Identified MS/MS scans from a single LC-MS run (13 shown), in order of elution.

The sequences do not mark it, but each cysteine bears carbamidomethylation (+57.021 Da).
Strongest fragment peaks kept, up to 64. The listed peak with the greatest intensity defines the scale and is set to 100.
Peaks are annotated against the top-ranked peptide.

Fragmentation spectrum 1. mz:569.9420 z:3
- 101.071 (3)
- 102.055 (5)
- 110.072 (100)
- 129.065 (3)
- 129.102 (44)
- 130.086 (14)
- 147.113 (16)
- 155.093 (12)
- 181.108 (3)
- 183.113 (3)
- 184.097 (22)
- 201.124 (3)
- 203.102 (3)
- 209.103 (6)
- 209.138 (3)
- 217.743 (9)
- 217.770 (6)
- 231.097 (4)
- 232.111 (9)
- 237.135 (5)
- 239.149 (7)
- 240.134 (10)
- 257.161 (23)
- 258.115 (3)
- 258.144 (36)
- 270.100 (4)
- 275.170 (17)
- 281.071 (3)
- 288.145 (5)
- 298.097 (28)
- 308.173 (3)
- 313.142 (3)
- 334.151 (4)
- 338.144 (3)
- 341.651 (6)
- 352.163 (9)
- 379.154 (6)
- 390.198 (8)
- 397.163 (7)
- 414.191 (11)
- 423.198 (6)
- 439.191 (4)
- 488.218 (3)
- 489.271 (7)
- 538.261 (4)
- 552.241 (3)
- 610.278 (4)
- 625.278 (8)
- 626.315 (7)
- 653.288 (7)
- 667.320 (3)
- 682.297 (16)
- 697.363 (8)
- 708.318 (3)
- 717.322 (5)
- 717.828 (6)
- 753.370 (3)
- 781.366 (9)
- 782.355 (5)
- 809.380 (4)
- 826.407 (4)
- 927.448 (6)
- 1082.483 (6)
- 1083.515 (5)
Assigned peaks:
- 110.072: immonium H
- 129.102: y1-H2O
- 258.144: y2-NH3
- 298.097: b2
- 257.161: y2-H2O
- 275.170: y2
- 682.297: b5
- 147.113: y1
- 130.086: y1-NH3
- 781.366: b6
- 352.163: internal HVD
- 390.198: y3
- 625.278: b4
- 697.363: y6
- 489.271: y4
- 397.163: b3
- 626.315: y5
- 341.651: b5^2+
- 379.154: b3-H2O
- 209.103: internal AH
- 717.828: b12^2+ iso1
- 927.448: y8
- 423.198: internal AHVD
- 1082.483: b9
- 717.322: b12^2+
- 237.135: internal HV
- 102.055: immonium E
- 809.380: y7-NH3
- 610.278: b10^2+
- 439.191: internal TEAH
- 270.100: a2
- 826.407: y7
- 231.097: internal TE
- 183.113: internal VT-H2O
- 753.370: a6
- 203.102: internal TE-CO
- 313.142: b4^2+
- 209.138: internal HV-CO
- 308.173: internal AHV
- 201.124: internal VT
- 488.218: internal CVK(succ)
- 338.144: internal EAH
- 708.318: b12-H2O^2+
- 101.071: immonium Q
- 181.108: internal AH-CO
Proposed peptides: {"HCVK(succ)GVTEAHVDQK": 0.99}
Modified residues: succinylation on K4
Monoisotopic mass: 1706.8046 Da
Precursor error: -0.3 ppm
Source protein: Glutamine amidotransferase-like class 1 domain-containing protein 3, mitochondrial (Gatd3, Q9D172)
Position in protein: 218-231
Organism: Mus musculus
Residues whose order the peaks leave open: H1-C2

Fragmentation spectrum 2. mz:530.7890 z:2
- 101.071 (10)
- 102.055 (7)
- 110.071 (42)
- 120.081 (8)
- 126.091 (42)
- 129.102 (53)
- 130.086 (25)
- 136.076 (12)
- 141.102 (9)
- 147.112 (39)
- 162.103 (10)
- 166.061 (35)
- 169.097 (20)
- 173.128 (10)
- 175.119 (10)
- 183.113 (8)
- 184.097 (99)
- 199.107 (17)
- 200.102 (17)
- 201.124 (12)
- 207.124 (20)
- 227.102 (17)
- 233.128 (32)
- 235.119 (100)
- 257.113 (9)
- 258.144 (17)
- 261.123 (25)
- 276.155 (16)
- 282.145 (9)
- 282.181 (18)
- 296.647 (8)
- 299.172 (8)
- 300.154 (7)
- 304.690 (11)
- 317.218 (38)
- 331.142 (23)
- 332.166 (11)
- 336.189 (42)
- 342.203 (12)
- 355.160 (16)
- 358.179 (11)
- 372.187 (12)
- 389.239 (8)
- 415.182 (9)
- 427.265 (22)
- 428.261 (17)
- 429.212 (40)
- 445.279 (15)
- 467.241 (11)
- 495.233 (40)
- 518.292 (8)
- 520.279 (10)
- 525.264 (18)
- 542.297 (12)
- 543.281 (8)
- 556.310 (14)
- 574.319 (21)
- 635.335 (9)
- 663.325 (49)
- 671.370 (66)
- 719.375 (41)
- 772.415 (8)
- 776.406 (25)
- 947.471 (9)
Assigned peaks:
- 129.102: y1-H2O
- 719.375: y6
- 147.112: y1
- 130.086: y1-NH3
- 258.144: y2-H2O
- 276.155: y2
- 342.203: b2
- 520.279: y4
- 101.071: immonium Q
- 389.239: y3
- 102.055: immonium E
Proposed peptides: {"LK(succ)AQMIEK": 0.90}
Modified residues: succinylation on K2
Monoisotopic mass: 1059.5634 Da
Precursor error: +0.0 ppm
Source protein: Spectrin alpha chain, non-erythrocytic 1 (Sptan1, P16546)
Position in protein: 1536-1543
Organism: Mus musculus
Residues whose order the peaks leave open: L1-K2, A3-Q4

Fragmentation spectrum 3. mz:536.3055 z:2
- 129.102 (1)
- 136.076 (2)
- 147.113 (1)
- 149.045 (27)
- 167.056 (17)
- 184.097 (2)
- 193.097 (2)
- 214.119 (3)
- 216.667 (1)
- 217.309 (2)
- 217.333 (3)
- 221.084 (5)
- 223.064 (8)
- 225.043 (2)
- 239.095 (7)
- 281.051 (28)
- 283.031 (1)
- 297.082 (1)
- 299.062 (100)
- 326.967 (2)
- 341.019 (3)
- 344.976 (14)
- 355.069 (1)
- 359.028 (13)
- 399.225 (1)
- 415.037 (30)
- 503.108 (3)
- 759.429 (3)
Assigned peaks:
- 214.119: b3
- 759.429: y6
- 129.102: y1-H2O
- 147.113: y1
Proposed peptides: {"GGVVGIK(succ)VDK": 0.90}
Modified residues: succinylation on K7
Monoisotopic mass: 1070.5972 Da
Precursor error: -0.7 ppm
Residues whose order the peaks leave open: G1-V3, G5-D9

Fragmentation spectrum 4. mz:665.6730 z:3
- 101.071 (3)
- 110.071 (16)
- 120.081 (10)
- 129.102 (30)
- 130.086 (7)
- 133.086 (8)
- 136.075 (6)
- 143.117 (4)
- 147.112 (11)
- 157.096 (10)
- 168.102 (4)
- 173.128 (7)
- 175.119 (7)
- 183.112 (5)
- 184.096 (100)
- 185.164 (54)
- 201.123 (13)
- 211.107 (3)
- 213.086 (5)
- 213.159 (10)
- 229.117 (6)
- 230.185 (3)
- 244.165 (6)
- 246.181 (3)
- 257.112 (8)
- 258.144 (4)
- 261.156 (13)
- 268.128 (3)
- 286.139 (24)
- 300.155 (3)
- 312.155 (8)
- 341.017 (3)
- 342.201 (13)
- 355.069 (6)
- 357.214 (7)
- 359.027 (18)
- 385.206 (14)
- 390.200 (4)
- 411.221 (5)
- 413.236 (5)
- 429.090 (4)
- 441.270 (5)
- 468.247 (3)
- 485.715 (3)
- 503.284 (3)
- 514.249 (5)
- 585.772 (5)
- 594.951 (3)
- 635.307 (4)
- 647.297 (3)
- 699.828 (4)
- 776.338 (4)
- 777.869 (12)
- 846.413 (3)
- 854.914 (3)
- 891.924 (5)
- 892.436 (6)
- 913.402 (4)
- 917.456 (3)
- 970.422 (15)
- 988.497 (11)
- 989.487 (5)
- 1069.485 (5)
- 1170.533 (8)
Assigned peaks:
- 185.164: a2
- 129.102: y1-H2O
- 286.139: internal GVE
- 110.071: immonium H
- 970.422: y9
- 385.206: internal K(succ)GV
- 261.156: y3
- 777.869: y15^2+
- 147.112: y1
- 213.159: b2
- 1170.533: y11
- 130.086: y1-NH3
- 357.214: internal VTVG
- 441.270: b3
- 1069.485: y10
- 891.924: y16^2+
- 413.236: b7^2+
- 585.772: y11^2+
- 514.249: internal K(succ)GVE
- 635.307: y12^2+
- 776.338: y7
- 258.144: internal TVG
- 913.402: y8
- 390.200: y4
- 699.828: y13^2+
- 485.715: y9^2+
- 101.071: immonium Q
- 647.297: y6
- 594.951: y16^3+
- 268.128: internal GVE-H2O
Proposed peptides: {"VIK(succ)GVEVTVGHEQEEGGK": 0.99}
Modified residues: succinylation on K3
Monoisotopic mass: 1993.9956 Da
Precursor error: +0.8 ppm
Residues whose order the peaks leave open: V1-I2, G4-V5, Q13-E14

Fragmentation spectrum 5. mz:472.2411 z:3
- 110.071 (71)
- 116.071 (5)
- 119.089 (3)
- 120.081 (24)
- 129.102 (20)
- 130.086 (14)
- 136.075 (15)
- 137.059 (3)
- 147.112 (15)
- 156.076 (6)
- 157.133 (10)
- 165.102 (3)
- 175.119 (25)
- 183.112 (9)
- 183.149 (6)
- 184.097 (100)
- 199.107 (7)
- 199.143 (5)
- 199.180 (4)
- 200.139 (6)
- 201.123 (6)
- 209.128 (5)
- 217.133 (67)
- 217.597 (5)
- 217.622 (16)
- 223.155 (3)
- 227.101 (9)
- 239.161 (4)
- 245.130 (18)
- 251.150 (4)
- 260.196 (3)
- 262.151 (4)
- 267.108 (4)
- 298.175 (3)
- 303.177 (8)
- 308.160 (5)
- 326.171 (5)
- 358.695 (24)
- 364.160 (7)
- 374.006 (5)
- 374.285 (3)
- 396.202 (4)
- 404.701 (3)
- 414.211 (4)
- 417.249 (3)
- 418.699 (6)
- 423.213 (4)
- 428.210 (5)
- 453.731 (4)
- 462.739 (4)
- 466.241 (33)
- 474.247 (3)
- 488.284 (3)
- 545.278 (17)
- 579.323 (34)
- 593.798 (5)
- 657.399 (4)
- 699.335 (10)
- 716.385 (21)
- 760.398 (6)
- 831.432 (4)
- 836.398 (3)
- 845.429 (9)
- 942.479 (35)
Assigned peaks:
- 110.071: immonium H
- 217.133: internal PF-CO
- 942.479: y7
- 579.323: y4
- 466.241: y3
- 175.119: y1
- 120.081: immonium F
- 358.695: y5^2+
- 716.385: y5
- 245.130: internal PF
- 545.278: y8^2+
- 136.075: immonium Y
- 699.335: b5
- 845.429: y6
- 227.101: internal PE
- 303.177: y2
- 199.107: internal PE-CO
- 364.160: internal PEH
- 201.123: a1
- 418.699: b6^2+
- 593.798: y9^2+
- 326.171: b2
- 308.160: b2-H2O
- 267.108: internal EH
- 414.211: y6-H2O^2+
- 251.150: internal HL
- 462.739: y7-H2O^2+
- 396.202: y9^3+
- 423.213: y6^2+
- 836.398: b6
- 223.155: internal HL-CO
- 298.175: a2
Proposed peptides: {"K(succ)PFPEHLYQR": 0.99}
Modified residues: succinylation on K1
Monoisotopic mass: 1413.7041 Da
Precursor error: -1.9 ppm
Source protein: Dihydropyrimidinase-related protein 1 (Crmp1, P97427)
Position in protein: 472-481
Organism: Mus musculus
Residues whose order the peaks leave open: none

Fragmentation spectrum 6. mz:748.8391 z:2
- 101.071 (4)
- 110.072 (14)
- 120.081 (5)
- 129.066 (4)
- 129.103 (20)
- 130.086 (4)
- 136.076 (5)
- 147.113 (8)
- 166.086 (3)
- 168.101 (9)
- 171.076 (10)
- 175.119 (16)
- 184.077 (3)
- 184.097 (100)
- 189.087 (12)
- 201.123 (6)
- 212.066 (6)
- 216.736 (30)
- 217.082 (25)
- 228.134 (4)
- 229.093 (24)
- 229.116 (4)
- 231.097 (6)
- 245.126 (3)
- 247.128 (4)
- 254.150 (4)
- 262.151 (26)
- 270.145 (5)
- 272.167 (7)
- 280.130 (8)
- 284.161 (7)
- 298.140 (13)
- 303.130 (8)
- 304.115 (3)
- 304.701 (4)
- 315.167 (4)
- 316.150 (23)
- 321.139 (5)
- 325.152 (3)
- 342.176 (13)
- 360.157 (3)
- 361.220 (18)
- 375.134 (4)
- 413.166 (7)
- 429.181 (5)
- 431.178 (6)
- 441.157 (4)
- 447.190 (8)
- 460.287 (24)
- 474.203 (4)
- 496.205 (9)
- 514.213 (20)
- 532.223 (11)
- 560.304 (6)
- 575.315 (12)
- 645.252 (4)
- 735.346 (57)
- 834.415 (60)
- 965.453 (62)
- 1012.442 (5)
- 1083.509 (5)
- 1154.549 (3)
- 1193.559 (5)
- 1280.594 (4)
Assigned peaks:
- 965.453: y8
- 834.415: y7
- 735.346: y6
- 262.151: y2
- 217.082: b2
- 460.287: y4
- 316.150: internal SK(succ)
- 514.213: b4-H2O
- 361.220: y3
- 175.119: y1
- 298.140: internal SK(succ)-H2O
- 189.087: a2
- 575.315: y5
- 532.223: b4
- 447.190: internal SK(succ)M
- 413.166: internal DSK(succ)-H2O
- 431.178: internal DSK(succ)
- 429.181: internal SK(succ)M-H2O
- 1193.559: y9
- 1280.594: y10
- 375.134: internal VCD
- 474.203: internal VCDV
- 645.252: b5-H2O
- 360.157: internal K(succ)M
- 245.126: y2-NH3
- 304.115: b3
Proposed peptides: {"TDSK(succ)MVCDVVSR": 0.99}
Modified residues: succinylation on K4
Monoisotopic mass: 1495.6647 Da
Precursor error: -0.7 ppm
Source protein: Guanine nucleotide-binding protein G(o) subunit alpha (Gnao1, P18872)
Position in protein: 102-113
Organism: Mus musculus
Residues whose order the peaks leave open: T1-D2

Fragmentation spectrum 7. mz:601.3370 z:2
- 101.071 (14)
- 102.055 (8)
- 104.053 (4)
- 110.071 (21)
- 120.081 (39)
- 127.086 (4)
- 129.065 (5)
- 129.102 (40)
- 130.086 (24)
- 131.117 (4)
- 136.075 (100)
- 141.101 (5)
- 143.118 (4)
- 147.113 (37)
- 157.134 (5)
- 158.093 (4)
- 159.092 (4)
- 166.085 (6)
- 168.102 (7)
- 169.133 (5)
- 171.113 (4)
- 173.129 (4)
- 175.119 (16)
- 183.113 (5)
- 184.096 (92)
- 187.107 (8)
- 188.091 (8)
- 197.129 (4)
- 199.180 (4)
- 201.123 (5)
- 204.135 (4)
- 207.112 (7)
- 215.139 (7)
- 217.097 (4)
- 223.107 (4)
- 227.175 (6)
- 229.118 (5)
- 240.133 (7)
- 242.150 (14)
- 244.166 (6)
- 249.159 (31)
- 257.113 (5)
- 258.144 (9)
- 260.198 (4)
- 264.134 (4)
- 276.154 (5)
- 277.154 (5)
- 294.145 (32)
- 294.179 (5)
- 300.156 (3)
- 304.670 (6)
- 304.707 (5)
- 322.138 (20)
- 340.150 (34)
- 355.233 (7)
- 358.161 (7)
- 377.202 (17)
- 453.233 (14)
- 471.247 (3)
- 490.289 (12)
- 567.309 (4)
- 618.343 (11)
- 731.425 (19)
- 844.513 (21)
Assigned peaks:
- 129.102: y1-H2O
- 147.113: y1
- 340.150: b2-H2O
- 130.086: y1-NH3
- 844.513: y7
- 731.425: y6
- 377.202: y3
- 101.071: immonium Q
- 453.233: b3-H2O
- 490.289: y4
- 618.343: y5
- 258.144: y2-H2O
- 102.055: a1
- 358.161: b2
- 355.233: internal LLQ
- 276.154: y2
- 567.309: b4-NH3
- 471.247: b3
Proposed peptides: {"EK(succ)LLQLTEK": 0.99}
Modified residues: succinylation on K2
Monoisotopic mass: 1200.6602 Da
Precursor error: -0.6 ppm
Source protein: Spectrin beta chain, non-erythrocytic 1 (Sptbn1, Q62261)
Position in protein: 1990-1998
Organism: Mus musculus
Residues whose order the peaks leave open: E1-K2

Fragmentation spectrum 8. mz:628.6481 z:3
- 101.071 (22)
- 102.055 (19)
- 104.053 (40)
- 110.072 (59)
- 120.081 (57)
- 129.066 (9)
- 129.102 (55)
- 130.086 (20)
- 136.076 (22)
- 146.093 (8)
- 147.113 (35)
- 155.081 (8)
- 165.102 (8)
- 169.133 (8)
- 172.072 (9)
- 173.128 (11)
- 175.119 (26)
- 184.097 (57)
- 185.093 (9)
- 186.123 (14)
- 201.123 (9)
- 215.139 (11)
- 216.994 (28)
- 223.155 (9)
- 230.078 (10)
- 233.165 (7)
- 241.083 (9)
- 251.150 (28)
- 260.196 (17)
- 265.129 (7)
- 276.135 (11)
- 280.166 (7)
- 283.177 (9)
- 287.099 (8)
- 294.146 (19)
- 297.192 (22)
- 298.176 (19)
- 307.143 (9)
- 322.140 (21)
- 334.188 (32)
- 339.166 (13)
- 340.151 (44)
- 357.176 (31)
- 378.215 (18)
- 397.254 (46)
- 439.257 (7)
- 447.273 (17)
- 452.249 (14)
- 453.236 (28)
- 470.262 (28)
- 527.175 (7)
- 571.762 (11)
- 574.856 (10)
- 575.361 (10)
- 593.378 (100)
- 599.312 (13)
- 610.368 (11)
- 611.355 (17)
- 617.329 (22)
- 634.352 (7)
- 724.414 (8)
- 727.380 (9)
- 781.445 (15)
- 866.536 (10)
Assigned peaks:
- 593.378: y5
- 110.072: immonium H
- 120.081: immonium F
- 129.102: y1-H2O
- 397.254: y3
- 340.151: b2-NH3
- 104.053: immonium M
- 147.113: y1
- 334.188: internal PVH
- 357.176: b2
- 251.150: internal HL
- 470.262: b3
- 453.236: b3-NH3
- 297.192: y5^2+
- 101.071: a1
- 617.329: b4
- 130.086: y1-NH3
- 102.055: immonium E
- 447.273: internal PVHL
- 260.196: y2
- 781.445: y7
- 452.249: b3-H2O
- 339.166: b2-H2O
- 599.312: b4-H2O
- 276.135: internal FQ
- 571.762: b9-H2O^2+
- 230.078: internal DN
- 223.155: internal HL-CO
- 727.380: b5-H2O
- 172.072: internal NG
- 287.099: internal DNG
- 724.414: y6
Proposed peptides: {"QK(succ)LFQEDNGMPVHLK": 0.99}
Modified residues: succinylation on K2
Monoisotopic mass: 1882.9247 Da
Precursor error: -1.2 ppm
Source protein: Cytochrome c oxidase subunit 7A2, mitochondrial (Cox7a2, P48771)
Position in protein: 32-46
Organism: Mus musculus
Residues whose order the peaks leave open: Q1-K2, Q5-N8, P11-V12

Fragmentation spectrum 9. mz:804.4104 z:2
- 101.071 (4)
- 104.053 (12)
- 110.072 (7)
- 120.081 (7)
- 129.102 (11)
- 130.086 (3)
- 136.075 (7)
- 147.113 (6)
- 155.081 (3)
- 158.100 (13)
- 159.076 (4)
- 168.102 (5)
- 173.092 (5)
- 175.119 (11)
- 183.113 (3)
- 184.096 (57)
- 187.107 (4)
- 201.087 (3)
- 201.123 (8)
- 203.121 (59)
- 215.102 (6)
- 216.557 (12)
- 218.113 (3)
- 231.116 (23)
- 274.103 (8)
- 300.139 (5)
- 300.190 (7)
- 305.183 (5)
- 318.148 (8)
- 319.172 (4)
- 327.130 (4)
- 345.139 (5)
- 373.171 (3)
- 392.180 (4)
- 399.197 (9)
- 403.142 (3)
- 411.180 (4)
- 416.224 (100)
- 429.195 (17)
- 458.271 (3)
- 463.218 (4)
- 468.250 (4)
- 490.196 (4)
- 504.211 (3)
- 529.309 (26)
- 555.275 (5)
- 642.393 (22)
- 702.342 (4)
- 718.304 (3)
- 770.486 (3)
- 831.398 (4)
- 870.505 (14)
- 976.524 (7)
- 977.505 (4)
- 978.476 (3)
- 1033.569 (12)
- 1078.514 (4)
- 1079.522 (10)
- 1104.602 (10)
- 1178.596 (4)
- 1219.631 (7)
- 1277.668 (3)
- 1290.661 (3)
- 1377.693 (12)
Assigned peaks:
- 416.224: y4
- 203.121: a2
- 529.309: y5
- 231.116: b2
- 642.393: y6
- 870.505: y7
- 1033.569: y8
- 1377.693: y12
- 104.053: immonium M
- 175.119: y1
- 1104.602: y9
- 399.197: y4-NH3
- 318.148: b3
- 274.103: internal SAD
- 136.075: immonium Y
- 1219.631: y10
- 300.139: b3-H2O
- 345.139: internal SADA
- 187.107: internal VS
- 159.076: internal SA
- 463.218: internal AYK(succ)
- 319.172: y3
- 392.180: internal YK(succ)
- 1290.661: y11
- 155.081: internal PG
- 373.171: internal VSAD
- 504.211: b5
Proposed peptides: {"MVSADAYK(succ)IIPGSR": 0.99}
Modified residues: succinylation on K8
Monoisotopic mass: 1606.8025 Da
Precursor error: +2.3 ppm
Source protein: 2',3'-cyclic-nucleotide 3'-phosphodiesterase (Cnp, P16330)
Position in protein: 80-93
Organism: Mus musculus
Residues whose order the peaks leave open: M1-V2, G12-S13

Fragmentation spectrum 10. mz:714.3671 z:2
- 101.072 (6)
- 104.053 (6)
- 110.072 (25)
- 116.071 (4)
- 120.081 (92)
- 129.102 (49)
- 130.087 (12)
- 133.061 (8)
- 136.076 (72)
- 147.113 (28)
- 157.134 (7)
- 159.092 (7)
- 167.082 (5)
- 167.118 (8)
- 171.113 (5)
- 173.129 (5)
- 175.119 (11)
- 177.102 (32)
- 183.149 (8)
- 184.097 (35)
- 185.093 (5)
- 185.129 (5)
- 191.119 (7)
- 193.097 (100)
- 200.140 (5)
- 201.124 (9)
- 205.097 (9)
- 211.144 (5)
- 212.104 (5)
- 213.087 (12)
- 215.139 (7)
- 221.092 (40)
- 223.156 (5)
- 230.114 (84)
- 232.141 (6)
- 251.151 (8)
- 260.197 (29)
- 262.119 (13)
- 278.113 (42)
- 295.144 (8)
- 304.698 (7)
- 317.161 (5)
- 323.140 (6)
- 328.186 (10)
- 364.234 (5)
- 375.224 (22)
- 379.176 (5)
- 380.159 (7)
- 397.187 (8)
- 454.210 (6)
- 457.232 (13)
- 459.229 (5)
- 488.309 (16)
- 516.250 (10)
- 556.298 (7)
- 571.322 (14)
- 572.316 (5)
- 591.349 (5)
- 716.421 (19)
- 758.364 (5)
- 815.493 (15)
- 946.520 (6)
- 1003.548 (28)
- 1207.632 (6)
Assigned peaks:
- 193.097: a2
- 120.081: immonium F
- 136.076: immonium Y
- 129.102: y1-H2O
- 278.113: b3
- 221.092: b2
- 177.102: internal GF-CO
- 260.197: y2
- 1003.548: y8
- 147.113: y1
- 375.224: y3
- 716.421: y5
- 488.309: y4
- 815.493: y6
- 262.119: internal GFG
- 457.232: internal K(succ)ID
- 130.087: y1-NH3
- 516.250: internal GMVK(succ)
- 328.186: internal VK(succ)
- 205.097: internal GF
- 556.298: internal VK(succ)ID
- 104.053: immonium M
- 1207.632: y10
- 946.520: y7
- 459.229: internal MVK(succ)
Proposed peptides: {"GYGFGMVK(succ)IDLK": 0.99}
Modified residues: succinylation on K8
Monoisotopic mass: 1426.7166 Da
Precursor error: +2.1 ppm
Source protein: Non-selective voltage-gated ion channel VDAC3 (Vdac3, Q60931)
Position in protein: 21-32
Organism: Mus musculus
Residues whose order the peaks leave open: G1-Y2

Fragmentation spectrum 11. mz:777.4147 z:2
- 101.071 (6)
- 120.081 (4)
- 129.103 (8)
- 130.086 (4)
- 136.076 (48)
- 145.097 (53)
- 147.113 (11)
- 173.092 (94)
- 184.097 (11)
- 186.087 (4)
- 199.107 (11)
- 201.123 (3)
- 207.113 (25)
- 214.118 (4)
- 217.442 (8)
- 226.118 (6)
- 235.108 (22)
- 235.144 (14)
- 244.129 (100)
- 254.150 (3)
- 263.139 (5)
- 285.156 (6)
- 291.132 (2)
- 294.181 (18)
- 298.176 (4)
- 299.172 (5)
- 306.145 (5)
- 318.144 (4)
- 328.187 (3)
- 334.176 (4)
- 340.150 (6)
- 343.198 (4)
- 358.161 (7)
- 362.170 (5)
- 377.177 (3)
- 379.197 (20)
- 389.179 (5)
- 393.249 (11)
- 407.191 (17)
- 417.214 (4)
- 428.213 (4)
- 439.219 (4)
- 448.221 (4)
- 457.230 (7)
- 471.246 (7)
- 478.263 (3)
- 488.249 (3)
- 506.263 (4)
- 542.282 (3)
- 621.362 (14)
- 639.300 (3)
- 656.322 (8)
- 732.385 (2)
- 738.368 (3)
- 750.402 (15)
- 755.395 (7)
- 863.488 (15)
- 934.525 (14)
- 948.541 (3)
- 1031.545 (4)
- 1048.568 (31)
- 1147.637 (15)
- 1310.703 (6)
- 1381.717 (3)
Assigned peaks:
- 244.129: b3
- 173.092: b2
- 145.097: a2
- 136.076: immonium Y
- 1048.568: y8
- 207.113: internal AY-CO
- 235.108: internal AY
- 379.197: a4
- 294.181: y2
- 407.191: b4
- 750.402: y5
- 1147.637: y9
- 863.488: y6
- 235.144: internal YV-CO
- 621.362: y4
- 934.525: y7
- 393.249: y3
- 147.113: y1
- 129.103: y1-H2O
- 457.230: internal EK(succ)V
- 471.246: internal IEK(succ)
- 358.161: internal EK(succ)
- 340.150: internal EK(succ)-H2O
- 1310.703: y10
- 226.118: b3-H2O
- 285.156: internal VNA
- 306.145: internal AAY
- 299.172: internal NAI
- 263.139: internal YV
- 389.179: b4-H2O
- 214.118: internal VN
- 130.086: y1-NH3
- 428.213: internal NAIE
- 506.263: b5
- 439.219: internal EK(succ)V-H2O
- 334.176: internal AYV
- 1031.545: y8-NH3
- 186.087: internal NA
- 120.081: immonium F
- 448.221: internal AYVN
- 478.263: a5
- 542.282: internal AIEK(succ)
- 488.249: b5-H2O
- 328.187: internal K(succ)V
- 732.385: y5-H2O
Proposed peptides: {"TAAYVNAIEK(succ)VFK": 0.99}
Modified residues: succinylation on K10
Monoisotopic mass: 1552.8137 Da
Precursor error: +0.7 ppm
Source protein: Glutamate dehydrogenase 1, mitochondrial (Glud1, P26443)
Position in protein: 536-548
Organism: Mus musculus
Residues whose order the peaks leave open: T1-A2

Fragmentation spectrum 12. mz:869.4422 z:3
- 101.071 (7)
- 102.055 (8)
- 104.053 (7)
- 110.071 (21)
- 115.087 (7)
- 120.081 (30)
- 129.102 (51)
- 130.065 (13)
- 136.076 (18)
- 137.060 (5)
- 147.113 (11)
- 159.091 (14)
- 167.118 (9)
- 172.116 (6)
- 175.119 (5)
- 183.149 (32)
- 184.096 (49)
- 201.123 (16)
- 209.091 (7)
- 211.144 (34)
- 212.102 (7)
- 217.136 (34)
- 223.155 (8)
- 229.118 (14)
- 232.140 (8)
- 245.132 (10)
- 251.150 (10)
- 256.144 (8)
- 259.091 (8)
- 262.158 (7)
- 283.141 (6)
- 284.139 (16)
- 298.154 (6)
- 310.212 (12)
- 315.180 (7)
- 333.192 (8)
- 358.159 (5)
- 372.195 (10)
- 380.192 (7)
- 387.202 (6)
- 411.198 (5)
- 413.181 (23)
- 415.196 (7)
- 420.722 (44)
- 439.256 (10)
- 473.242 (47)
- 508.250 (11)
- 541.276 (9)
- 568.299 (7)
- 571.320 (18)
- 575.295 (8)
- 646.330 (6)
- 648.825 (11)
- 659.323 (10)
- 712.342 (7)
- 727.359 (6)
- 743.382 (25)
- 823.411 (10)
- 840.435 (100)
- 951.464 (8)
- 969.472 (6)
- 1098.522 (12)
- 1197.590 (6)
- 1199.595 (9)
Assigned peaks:
- 840.435: y7
- 129.102: y1-H2O
- 473.242: b3
- 420.722: y7^2+
- 217.136: a2
- 211.144: internal PL
- 183.149: internal PL-CO
- 743.382: y6
- 413.181: internal PWE
- 284.139: internal PW
- 201.123: internal VE-CO
- 159.091: immonium W
- 229.118: internal VE
- 310.212: internal PLV
- 1098.522: y9
- 508.250: internal PPANQ
- 147.113: y1
- 648.825: b9^2+
- 372.195: y6^2+
- 245.132: b2
- 439.256: internal EPLV
- 823.411: y7-NH3
- 659.323: b4
- 1199.595: b8
- 541.276: internal KPWE
- 256.144: internal PW-CO
- 333.192: y2
- 951.464: y8-H2O
- 259.091: internal EE
- 102.055: immonium E
- 575.295: y4
- 415.196: internal K(succ)W
- 380.192: internal PPAN
- 568.299: internal PLVEE
- 315.180: y2-H2O
- 101.071: immonium Q
- 104.053: immonium M
- 969.472: y8
- 1197.590: y10
- 387.202: internal K(succ)W-CO
- 283.141: internal PAN
- 646.330: y5
- 358.159: internal VEE
- 411.198: internal PANQ
Proposed peptides: {"MLK(succ)WKPWEPLVEEPPANQWK": 0.99}
Modified residues: succinylation on K3
Monoisotopic mass: 2605.3039 Da
Precursor error: +0.3 ppm
Source protein: NADH dehydrogenase [ubiquinone] 1 alpha subcomplex subunit 5 (Ndufa5, Q9CPP6)
Position in protein: 94-113
Organism: Mus musculus
Residues whose order the peaks leave open: M1-L2, K5-E8, N17-Q18

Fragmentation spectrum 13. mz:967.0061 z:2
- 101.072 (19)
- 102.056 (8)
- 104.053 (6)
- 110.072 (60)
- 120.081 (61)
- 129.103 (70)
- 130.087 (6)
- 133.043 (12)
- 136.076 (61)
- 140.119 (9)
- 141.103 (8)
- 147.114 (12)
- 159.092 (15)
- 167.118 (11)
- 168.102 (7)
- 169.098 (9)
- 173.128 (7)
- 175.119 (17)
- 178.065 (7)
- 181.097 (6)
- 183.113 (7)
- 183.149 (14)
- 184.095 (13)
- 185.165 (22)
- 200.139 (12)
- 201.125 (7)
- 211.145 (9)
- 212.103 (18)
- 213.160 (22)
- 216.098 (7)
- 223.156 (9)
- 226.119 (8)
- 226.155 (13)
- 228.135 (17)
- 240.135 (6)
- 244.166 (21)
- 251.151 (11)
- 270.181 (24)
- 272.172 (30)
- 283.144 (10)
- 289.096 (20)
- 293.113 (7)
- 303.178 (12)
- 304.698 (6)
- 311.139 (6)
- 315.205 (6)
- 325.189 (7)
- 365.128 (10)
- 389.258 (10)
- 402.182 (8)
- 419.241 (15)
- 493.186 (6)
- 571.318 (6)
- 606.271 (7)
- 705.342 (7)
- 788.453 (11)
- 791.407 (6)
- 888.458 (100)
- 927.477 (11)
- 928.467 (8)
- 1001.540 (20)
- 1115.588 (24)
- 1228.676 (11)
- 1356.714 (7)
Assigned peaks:
- 888.458: y7
- 120.081: immonium F
- 272.172: y2
- 1115.588: y9
- 270.181: b3
- 185.165: a2
- 213.160: b2
- 1001.540: y8
- 101.072: immonium Q
- 175.119: y1
- 419.241: y3
- 133.043: immonium C(cam)
- 1228.676: y10
- 365.128: internal GFC
- 402.182: internal CQL
- 1356.714: y11
- 325.189: internal NLP
- 705.342: b6
- 791.407: y6
- 493.186: internal GFCQ
Proposed peptides: {"VLGFCQLNLPSGK(succ)FPR": 0.99}
Modified residues: succinylation on K13
Monoisotopic mass: 1931.9928 Da
Precursor error: +2.5 ppm
Source protein: Sodium/potassium-transporting ATPase subunit alpha-2 (Atp1a2, Q6PIE5)
Position in protein: 549-564
Organism: Mus musculus
Residues whose order the peaks leave open: V1-L2, F4-C5, S11-K13

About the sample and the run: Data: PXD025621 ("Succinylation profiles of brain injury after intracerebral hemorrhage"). Material from Mus musculus was analysed. The study asks how lysine succinylation of brain proteins changes after intracerebral hemorrhage in mice. Hemorrhage was induced by collagenase injection into the left striatum, with saline-injected sham controls. Brain tissue was taken 3 days later for label-free quantitative succinylproteomics, with three biological replicates per group. The proteins were cleaved with trypsin. Fragmentation was carried out by HCD, with Q Exactive HF as the instrument.